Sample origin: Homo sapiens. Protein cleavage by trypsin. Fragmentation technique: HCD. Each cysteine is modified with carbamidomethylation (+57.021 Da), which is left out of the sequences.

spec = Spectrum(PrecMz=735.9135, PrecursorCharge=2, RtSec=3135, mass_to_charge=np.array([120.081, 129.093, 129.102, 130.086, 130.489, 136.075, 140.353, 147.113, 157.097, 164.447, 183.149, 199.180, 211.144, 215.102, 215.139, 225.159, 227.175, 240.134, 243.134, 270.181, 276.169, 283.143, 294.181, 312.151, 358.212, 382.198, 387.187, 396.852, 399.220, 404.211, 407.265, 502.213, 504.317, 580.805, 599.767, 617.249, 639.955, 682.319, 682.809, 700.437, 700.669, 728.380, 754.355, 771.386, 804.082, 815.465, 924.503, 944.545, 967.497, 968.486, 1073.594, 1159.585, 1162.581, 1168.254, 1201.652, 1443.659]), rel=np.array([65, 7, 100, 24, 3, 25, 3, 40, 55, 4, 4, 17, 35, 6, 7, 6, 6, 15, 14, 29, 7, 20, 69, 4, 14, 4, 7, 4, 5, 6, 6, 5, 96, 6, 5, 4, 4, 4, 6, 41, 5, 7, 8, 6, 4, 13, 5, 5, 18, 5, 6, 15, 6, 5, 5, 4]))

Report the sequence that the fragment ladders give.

The 2+ precursor at m/z 735.9135 corresponds to a neutral mass of 1469.812 Da.

y ladder (C-terminus first), start = water + proton (19.018):
y1 147.113: +128.095 = K
y2 294.181: +147.068 = F
y3 407.265: +113.084 = L/I
y4 504.317: +97.052 = P
y6 700.437: +196.120 = possibly P + V (order not shown)
y7 815.465: +115.028 = D
y? 1201.652: +386.187 = residues not identified by this step
The whole peptide (MH+) lies 269.17 above the last y ion, matching possibly L/I + R (order not shown)

b series, read from the N-terminus, starting from a proton (1.007):
b? 157.097: +156.090 = possibly R, or G + V (order not shown)
b? 270.181: +113.084 = L/I
b? 399.220: +129.039 = E
b? 771.386: +372.166 = tentatively W + W

Between the cleavages of b 399.220 and y 815.465, by the precursor mass: 257.14 = possibly E + K, or R + T (order not shown)

Sequence with mass gaps: <gap 156.090>LE<gap 257.14>D<gap 196.120>PLFK. Mass does not tell L from I, so L stands for either.

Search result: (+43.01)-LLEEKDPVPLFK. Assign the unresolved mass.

156.090 = (+43.01)-L (calculated 156.090)
257.14 = EK (calculated 257.138)
196.120 = PV (calculated 196.121)
Calculated mass 1469.813 Da; observed 1469.812 Da.

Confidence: 99%
Peaks accounted for:
* 120.081 = imm. F
* 129.102 = a1
* 130.086 = y1-NH3
* 147.113 = y1
* 157.097 = b1
* 183.149 = PL-CO internal
* 211.144 = PL internal
* 215.139 = LE-CO internal
* 243.134 = LE internal
* 270.181 = b2
* 276.169 = y2-H2O
* 294.181 = y2
* 358.212 = PLF internal
* 387.187 = EEK internal
* 399.220 = b3
* 407.265 = y3
* 502.213 = EEKD internal
* 504.317 = y4
* 700.437 = y6
* 754.355 = b6-NH3
* 771.386 = b6
* 815.465 = y7
* 1201.652 = y10